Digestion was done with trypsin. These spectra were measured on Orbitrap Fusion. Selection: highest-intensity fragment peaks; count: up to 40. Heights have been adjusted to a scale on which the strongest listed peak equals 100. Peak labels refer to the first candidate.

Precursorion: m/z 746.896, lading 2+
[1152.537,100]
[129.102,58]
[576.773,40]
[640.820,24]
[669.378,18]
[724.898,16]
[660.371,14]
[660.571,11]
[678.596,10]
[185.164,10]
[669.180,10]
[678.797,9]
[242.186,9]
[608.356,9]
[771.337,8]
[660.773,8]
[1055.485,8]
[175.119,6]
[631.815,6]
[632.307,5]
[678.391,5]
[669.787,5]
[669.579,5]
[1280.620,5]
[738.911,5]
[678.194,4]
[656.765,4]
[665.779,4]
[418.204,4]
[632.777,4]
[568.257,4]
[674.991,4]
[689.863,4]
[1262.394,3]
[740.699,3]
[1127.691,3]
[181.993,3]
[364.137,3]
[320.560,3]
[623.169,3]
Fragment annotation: 175.119 y1 +R, 418.204 y3 +EN, 771.337 y6 +SHE, 1055.485 y9 +GNL, 1152.537 y10 +P, 576.773 y10^2, 640.820 y11^2 +K, 568.257 y10-NH3^2, 631.815 y11-H2O^2, 632.307 y11-NH3^2, 185.164 a2, 242.186 internal LK
Best hit: VLKPGNLSHEENR
Assignment confidence: very strong, 99%
PTMs: none | Calculated mass: 1491.7794 Da | Intensity explained: 49% | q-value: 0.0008 | Observed mass: 1491.777 Da | Stretches of unproven order: V1-L2, G5-L7, S8-E10, E11-N12